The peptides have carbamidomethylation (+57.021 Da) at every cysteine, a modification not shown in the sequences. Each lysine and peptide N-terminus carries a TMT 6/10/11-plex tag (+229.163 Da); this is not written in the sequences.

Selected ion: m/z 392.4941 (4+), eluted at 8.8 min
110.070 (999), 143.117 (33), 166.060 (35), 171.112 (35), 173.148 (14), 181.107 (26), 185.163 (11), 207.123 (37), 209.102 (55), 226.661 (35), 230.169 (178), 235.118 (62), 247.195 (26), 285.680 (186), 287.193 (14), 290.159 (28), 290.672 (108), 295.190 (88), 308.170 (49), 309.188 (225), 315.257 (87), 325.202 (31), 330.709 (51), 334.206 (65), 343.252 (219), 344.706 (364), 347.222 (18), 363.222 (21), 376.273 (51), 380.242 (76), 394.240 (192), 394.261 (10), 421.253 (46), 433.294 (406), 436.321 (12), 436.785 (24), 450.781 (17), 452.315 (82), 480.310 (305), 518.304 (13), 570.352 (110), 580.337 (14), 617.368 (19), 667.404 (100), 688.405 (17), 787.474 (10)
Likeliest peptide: LHHAVIPHGK, 0.99
Modified residues: only the fixed ones
Mass error: -5.6 ppm
Specificity: one end was not made by the enzyme
Order not shown by the fragments: none
Annotation:
imm(H): 110.070
AV-CO internal: 143.117
AV internal: 171.112
HA-CO internal: 181.107
PH-CO internal: 207.123
HA internal: 209.102
whole tag: 230.169
PH internal: 235.118
y3++: 285.680
HAV internal: 308.170
b3++: 309.188
a1: 315.257
y4++: 334.206
b1: 343.252
b4++: 344.706
y8+++: 363.222
y1: 376.273
b5++: 394.240
HAVI internal: 421.253
y2: 433.294
b6++: 450.781
a2: 452.315
b2: 480.310
y3: 570.352
b3: 617.368
y4: 667.404
b4: 688.405
b5: 787.474

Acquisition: Enzyme: trypsin. Fragmentation type: HCD.